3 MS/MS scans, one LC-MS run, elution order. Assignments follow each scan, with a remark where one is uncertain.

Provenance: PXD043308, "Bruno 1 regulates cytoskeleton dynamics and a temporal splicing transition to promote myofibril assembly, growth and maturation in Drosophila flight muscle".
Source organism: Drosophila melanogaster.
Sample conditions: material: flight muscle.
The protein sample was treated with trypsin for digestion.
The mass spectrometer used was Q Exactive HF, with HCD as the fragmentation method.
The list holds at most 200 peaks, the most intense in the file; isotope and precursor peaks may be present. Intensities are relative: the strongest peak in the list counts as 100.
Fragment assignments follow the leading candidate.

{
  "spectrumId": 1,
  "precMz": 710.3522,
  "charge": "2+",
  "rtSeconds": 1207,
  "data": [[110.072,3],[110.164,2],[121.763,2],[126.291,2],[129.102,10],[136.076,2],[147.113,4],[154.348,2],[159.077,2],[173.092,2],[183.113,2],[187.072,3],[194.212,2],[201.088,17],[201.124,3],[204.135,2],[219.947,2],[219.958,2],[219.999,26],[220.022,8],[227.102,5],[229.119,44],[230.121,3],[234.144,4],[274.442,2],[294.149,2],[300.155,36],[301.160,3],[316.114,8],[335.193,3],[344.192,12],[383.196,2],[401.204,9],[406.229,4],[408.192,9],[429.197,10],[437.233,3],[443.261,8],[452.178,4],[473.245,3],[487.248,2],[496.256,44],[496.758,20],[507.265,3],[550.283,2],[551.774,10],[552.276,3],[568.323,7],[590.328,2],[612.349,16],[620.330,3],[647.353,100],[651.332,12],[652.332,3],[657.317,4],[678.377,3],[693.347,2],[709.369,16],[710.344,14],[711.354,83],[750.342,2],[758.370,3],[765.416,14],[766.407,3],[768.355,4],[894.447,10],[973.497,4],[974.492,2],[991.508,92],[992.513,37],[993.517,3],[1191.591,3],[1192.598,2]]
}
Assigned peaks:
147.113 → y1+ +K
234.144 → y2+ +S
335.193 → y3+ +T
406.229 → y4+ +A
678.377 → y6+ +SK[Carbamidomethyl]
765.416 → y7+ +S
894.447 → y8+ +E
991.508 → y9+ +P
496.256 → y9++
1191.591 → y11+ +AE
229.119 → b2+ +LD
300.155 → b3+ +A
429.197 → b4+ +E
129.102 → y1-H2O+
973.497 → y9-H2O+
487.248 → y9-H2O++
551.774 → y10-H2O++
201.124 → a2+
401.204 → a4+
159.077 → int. DA-CO
173.092 → int. AT
187.072 → int. DA
201.088 → int. AE
227.102 → int. EP
316.114 → int. DAE
344.192 → int. SK[Carbamidomethyl]A
657.317 → int. PESSK[Carbamidomethyl]A
230.121 → b2+ isotope
301.160 → b3+ isotope
496.758 → y9++ isotope
552.276 → y10-H2O++ isotope
974.492 → y9-H2O+ isotope
992.513 → y9+ isotope
993.517 → y9+ 2nd isotope
1192.598 → y11+ isotope
Leading candidate: LDAEPESSK[Carbamidomethyl]ATSK
Match probability: 0.75
Also possible: none found

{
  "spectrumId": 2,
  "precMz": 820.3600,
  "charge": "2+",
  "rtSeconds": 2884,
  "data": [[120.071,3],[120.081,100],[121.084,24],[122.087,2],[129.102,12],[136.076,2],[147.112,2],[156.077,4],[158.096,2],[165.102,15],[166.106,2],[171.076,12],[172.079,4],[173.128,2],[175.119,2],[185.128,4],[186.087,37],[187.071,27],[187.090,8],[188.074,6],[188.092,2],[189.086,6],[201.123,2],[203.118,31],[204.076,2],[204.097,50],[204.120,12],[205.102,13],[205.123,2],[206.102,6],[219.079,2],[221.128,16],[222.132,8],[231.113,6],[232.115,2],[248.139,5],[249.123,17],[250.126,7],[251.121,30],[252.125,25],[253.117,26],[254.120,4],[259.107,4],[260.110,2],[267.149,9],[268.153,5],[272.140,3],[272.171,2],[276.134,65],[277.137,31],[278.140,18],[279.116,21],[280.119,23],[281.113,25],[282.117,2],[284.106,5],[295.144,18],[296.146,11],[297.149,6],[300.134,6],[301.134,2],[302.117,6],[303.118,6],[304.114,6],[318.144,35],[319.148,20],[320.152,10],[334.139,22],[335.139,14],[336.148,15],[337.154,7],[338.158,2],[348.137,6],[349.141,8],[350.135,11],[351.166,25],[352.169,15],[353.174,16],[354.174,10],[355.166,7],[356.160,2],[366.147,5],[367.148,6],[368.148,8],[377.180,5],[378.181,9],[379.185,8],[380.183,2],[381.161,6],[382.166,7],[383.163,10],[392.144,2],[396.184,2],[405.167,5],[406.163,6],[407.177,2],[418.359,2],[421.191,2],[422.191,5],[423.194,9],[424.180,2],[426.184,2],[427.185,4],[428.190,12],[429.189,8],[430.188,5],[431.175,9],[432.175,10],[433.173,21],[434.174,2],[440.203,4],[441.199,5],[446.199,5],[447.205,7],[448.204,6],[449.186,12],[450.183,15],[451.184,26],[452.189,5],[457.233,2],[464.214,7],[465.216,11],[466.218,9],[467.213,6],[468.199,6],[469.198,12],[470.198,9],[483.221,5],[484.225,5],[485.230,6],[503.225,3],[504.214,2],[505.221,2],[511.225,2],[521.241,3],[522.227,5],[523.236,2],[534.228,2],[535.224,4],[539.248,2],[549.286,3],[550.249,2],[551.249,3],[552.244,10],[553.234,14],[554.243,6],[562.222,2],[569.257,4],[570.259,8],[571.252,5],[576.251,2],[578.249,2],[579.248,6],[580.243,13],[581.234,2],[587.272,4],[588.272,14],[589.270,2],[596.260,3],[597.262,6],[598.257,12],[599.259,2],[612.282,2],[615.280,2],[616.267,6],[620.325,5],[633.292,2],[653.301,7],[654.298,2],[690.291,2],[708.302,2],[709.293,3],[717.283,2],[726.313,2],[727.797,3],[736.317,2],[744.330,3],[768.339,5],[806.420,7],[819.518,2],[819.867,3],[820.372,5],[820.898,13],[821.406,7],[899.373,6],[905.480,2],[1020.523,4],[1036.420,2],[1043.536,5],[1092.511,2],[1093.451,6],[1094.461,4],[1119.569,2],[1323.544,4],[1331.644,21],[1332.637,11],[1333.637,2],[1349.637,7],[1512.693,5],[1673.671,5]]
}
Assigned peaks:
175.119 → y1+ +R
272.171 → y2+ +P
653.301 → y5+ +SYM
768.339 → y6+ +D
899.373 → y7+ +M
1036.420 → y8+ +H
1093.451 → y9+ +G
1323.544 → y11+ +TE
727.797 → y12++ +M
185.128 → b2+ +IA
427.185 → b8-H2O++
136.076 → Y immonium
1094.461 → y9+ isotope
Leading candidate: IAMTEGHMDSYMPR via the M+1 peak
Match probability: 0.60
Also possible: none found

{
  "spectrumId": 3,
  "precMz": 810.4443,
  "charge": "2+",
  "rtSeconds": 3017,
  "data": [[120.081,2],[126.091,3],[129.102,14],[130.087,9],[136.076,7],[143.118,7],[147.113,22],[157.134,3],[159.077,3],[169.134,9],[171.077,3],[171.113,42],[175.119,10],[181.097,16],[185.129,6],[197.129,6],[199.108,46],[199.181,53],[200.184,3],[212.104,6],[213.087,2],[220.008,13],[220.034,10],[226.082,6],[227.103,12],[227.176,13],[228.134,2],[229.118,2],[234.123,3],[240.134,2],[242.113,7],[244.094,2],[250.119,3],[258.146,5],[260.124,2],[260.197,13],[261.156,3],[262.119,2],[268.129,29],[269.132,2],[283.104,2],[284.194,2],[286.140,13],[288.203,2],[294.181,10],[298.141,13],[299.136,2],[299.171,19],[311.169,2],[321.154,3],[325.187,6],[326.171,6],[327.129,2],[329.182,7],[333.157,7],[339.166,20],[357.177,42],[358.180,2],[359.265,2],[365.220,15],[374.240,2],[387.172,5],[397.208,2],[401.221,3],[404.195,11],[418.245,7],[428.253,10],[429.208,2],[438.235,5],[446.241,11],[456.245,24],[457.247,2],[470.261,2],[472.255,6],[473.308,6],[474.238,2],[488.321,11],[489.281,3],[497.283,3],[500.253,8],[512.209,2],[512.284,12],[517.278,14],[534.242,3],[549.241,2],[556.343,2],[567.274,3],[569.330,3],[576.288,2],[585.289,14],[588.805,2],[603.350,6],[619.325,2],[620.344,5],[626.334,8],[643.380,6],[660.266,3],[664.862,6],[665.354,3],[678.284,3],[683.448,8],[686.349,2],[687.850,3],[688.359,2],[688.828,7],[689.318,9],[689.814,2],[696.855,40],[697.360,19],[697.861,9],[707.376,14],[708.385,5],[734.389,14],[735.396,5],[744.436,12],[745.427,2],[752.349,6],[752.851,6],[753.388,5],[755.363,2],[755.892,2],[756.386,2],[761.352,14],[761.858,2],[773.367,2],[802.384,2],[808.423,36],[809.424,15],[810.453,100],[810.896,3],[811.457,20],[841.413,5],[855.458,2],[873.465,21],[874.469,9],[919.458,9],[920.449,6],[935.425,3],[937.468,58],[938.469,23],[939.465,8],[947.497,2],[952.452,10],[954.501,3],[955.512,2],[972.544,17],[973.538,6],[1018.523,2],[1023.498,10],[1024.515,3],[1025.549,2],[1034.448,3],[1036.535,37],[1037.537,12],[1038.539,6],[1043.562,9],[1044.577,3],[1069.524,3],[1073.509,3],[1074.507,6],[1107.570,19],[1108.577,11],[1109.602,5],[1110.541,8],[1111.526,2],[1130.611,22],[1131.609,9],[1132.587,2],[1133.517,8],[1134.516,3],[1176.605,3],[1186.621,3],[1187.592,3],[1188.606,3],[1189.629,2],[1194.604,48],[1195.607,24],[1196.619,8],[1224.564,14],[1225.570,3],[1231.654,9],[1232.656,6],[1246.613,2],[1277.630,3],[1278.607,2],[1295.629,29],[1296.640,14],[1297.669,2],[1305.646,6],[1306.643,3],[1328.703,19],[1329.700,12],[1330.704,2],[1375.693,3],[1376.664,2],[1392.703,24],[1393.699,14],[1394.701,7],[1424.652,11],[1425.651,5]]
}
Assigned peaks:
147.113 → y1+ +K
260.197 → y2+ +I
359.265 → y3+ +V
473.308 → y4+ +N
620.344 → y5+ +M[Oxidation]
707.376 → y6+ +S
808.423 → y7+ +T
937.468 → y8+ +E
1036.535 → y9+ +V
1107.570 → y10+ +A
1194.604 → y11+ +S
1392.703 → y13+ +PT
696.855 → y13++
227.176 → b2+ +II
129.102 → y1-H2O+
130.087 → y1-NH3+
556.343 → y5-CH4SO+
643.380 → y6-CH4SO+
873.465 → y8-CH4SO+
919.458 → y8-H2O+
1018.523 → y9-H2O+
1130.611 → y11-CH4SO+
588.805 → y11-H2O++
1231.654 → y12-CH4SO+
1277.630 → y12-H2O+
1328.703 → y13-CH4SO+
687.850 → y13-H2O++
1196.619 → b12-CH4SO+
199.181 → a2+
240.134 → int. SAV-H2O
242.113 → int. TSA-H2O
258.146 → int. SAV
260.124 → int. TSA
268.129 → int. PTS-H2O
286.140 → int. PTS
357.177 → int. PTSA
456.245 → int. PTSAV
474.238 → int. M[Oxidation]NVI
585.289 → int. PTSAVE
200.184 → a2+ isotope
269.132 → int. PTS-H2O isotope
358.180 → int. PTSA isotope
457.247 → int. PTSAV isotope
697.360 → y13++ isotope
697.861 → y13++ 2nd isotope
708.385 → y6+ isotope
809.424 → y7+ isotope
874.469 → y8-CH4SO+ isotope
938.469 → y8+ isotope
939.465 → y8+ 2nd isotope
1037.537 → y9+ isotope
1038.539 → y9+ 2nd isotope
1108.577 → y10+ isotope
1131.609 → y11-CH4SO+ isotope
1195.607 → y11+ isotope
1232.656 → y12-CH4SO+ isotope
1329.700 → y13-CH4SO+ isotope
1330.704 → y13-CH4SO+ 2nd isotope
1393.699 → y13+ isotope
1394.701 → y13+ 2nd isotope
Leading candidate: IIPTSAVETSM[Oxidation]NVIK via the M+1 peak
Match probability: 0.99
Also possible: none found